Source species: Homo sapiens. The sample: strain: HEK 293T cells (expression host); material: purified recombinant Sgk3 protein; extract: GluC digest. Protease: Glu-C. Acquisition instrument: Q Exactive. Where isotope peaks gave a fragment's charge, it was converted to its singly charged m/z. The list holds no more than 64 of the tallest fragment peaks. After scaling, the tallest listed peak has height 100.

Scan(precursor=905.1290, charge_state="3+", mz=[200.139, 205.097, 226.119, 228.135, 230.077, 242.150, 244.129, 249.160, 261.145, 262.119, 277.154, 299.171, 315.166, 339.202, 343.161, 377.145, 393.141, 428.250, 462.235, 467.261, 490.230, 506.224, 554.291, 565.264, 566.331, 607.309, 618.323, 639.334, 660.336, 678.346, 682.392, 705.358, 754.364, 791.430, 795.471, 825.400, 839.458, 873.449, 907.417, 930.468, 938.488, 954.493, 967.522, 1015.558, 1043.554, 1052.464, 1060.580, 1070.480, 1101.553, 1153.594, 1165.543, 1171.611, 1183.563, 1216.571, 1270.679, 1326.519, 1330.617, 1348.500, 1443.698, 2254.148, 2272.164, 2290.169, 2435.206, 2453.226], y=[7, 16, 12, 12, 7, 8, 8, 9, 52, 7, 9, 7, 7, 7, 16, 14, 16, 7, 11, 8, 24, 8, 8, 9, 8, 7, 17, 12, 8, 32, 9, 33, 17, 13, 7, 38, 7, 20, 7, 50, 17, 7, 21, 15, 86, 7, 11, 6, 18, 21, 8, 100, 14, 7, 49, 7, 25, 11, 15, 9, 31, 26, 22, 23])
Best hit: GFGDLKSPAGLQVLNDYLADKSYIE, confident
Modified residues: none
Formula: C123H189N29O40
Calculated monoisotopic mass: 2712.3647 Da
Precursor mass error: +0.2 ppm
Taxon: Homo sapiens
Measured neutral mass: 2712.365 Da
Peak assignments: y2 261.145, y5 639.334, y6 754.364, y7 825.400, y8 938.488, y9 1101.553, y10 1216.571, y11 1330.617, y12 1443.698, b2 205.097, b3 262.119, b4 377.145, b5 490.230, b6 618.323, b7 705.358, b9 873.449, b10 930.468, b11 1043.554, b12 1171.611, b13 1270.679, b22 2290.169, b23 2453.226, b12-H2O 1153.594, b22-H2O 2272.164, b23-H2O 2435.206, a5 462.235, a11 1015.558, internal-QV-CO 200.139, internal-PAG 226.119, internal-QV 228.135, internal-ND 230.077, internal-LQ 242.150, internal-DK 244.129, internal-YL-CO 249.160, internal-YL 277.154, internal-GLQ 299.171, internal-ADK 315.166, internal-PAGL 339.202, internal-LND 343.161, internal-NDY 393.141, internal-LADK 428.250, internal-PAGLQ 467.261, internal-LNDY 506.224, internal-PAGLQV 566.331